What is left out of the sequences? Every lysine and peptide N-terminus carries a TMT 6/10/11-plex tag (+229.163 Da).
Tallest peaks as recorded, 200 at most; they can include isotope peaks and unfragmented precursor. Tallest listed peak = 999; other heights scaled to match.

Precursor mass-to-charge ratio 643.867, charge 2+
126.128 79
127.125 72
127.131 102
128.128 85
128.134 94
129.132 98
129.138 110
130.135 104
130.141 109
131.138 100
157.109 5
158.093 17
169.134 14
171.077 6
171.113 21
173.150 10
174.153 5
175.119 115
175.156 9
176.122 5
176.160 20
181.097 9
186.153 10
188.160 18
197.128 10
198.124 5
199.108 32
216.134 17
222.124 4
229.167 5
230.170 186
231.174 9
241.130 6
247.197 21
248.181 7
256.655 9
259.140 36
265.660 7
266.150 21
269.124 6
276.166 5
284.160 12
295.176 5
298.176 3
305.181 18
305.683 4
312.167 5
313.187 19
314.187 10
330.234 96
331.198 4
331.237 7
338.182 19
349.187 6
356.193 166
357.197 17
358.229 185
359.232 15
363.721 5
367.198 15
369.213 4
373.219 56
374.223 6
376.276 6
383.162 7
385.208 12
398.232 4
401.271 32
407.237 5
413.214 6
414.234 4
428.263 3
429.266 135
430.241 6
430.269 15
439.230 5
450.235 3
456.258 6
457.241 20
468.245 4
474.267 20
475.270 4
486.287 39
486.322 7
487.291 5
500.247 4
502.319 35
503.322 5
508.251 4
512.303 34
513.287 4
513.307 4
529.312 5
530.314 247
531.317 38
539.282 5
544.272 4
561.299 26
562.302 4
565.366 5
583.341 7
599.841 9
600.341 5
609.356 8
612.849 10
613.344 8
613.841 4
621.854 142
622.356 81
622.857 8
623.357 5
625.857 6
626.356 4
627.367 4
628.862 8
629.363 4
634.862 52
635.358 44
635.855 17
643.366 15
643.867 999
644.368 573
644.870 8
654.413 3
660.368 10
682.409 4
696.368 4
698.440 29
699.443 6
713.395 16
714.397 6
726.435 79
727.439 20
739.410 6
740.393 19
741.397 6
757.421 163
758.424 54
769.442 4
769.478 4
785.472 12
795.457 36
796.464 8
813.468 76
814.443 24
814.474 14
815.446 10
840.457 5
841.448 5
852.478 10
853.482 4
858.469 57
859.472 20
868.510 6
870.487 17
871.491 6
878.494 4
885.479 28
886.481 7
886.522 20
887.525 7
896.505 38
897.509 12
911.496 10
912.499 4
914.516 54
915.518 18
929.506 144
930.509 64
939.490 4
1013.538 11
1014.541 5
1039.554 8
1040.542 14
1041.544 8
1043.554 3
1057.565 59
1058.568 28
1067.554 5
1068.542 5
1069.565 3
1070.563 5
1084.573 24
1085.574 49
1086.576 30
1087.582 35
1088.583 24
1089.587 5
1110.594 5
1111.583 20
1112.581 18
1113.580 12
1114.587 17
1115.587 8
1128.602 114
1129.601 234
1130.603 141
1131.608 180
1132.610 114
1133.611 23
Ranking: {"QATPVSTPTR": "99%"}
Formula: C52[13C]4H96N15[15N]O18; Monoisotopic mass: 1285.7193 Da; Share of listed intensity explained: 72%; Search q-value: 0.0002; From protein: phosphoinositide 5-phosphatase (Synj, Q5U0V7); Location: 1129-1138; Taxon: Drosophila melanogaster; Order not fixed by the main ion series: none
Peak assignments: 126.128 [tag reporter], 127.125 [tag reporter], 127.131 [tag reporter], 128.128 [tag reporter], 128.134 [tag reporter], 129.132 [tag reporter], 129.138 [tag reporter], 130.135 [tag reporter], 130.141 [tag reporter], 131.138 [tag reporter], 157.109 [y1-H2O], 158.093 [y1-NH3], 169.134 [internal-PV-CO], 171.113 [internal-TP-CO], 175.119 [y1], 176.122 [y1 isotope], 181.097 [internal-TP-H2O], 197.128 [internal-PV], 199.108 [internal-TP], 230.170 [intact tag], 231.174 [intact tag isotope], 259.140 [y2-NH3], 266.150 [internal-PVS-H2O], 276.166 [y2], 284.160 [internal-PVS], 298.176 [internal-TPV], 330.234 [a1], 331.237 [a1 isotope], 356.193 [y3-NH3], 357.197 [y3-NH3 isotope], 358.229 [b1], 359.232 [b1 isotope], 369.213 [internal-ATPV], 373.219 [y3], 374.223 [y3 isotope], 385.208 [internal-TPVS], 401.271 [a2], 429.266 [b2], 430.269 [b2 isotope], 456.258 [y4-H2O], 457.241 [y4-NH3], 474.267 [y4], 475.270 [y4 isotope], 502.319 [a3], 503.322 [a3 isotope], 512.303 [b3-H2O], 513.287 [b3-NH3], 513.307 [b3-H2O isotope], 530.314 [b3], 531.317 [b3 isotope], 544.272 [y5-NH3], 561.299 [y5], 562.302 [y5 isotope], 609.356 [b4-H2O], 627.367 [b4], 634.862 [parent-H2O++], 635.358 [parent-H2O++ isotope], 635.855 [parent-H2O++ 2nd isotope], 643.867 [parent++], 644.368 [parent++ isotope], 644.870 [parent++ 2nd isotope], 660.368 [y6], 698.440 [a5], 699.443 [a5 isotope], 726.435 [b5], 727.439 [b5 isotope], 739.410 [y7-H2O], 740.393 [y7-NH3], 741.397 [y7-NH3 isotope], 757.421 [y7], 758.424 [y7 isotope], 785.472 [a6], 795.457 [b6-H2O], 796.464 [b6-H2O isotope], 813.468 [b6], 814.474 [b6 isotope], 840.457 [y8-H2O], 841.448 [y8-NH3], 858.469 [y8], 859.472 [y8 isotope], 886.522 [a7], 887.525 [a7 isotope], 896.505 [b7-H2O], 897.509 [b7-H2O isotope], 911.496 [y9-H2O], 912.499 [y9-H2O isotope], 914.516 [b7], 915.518 [b7 isotope], 929.506 [y9], 930.509 [y9 isotope]

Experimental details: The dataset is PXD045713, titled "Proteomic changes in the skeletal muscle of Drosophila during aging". organism=Drosophila melanogaster. Conditions of this sample: run type: fraction series; strain: w1118; material: thorax (skeletal muscle), male; mixed conditions: age 1 week and 8 weeks; fraction: 9. The protease here was trypsin. MS instrument: Orbitrap Fusion | fragmentation: HCD.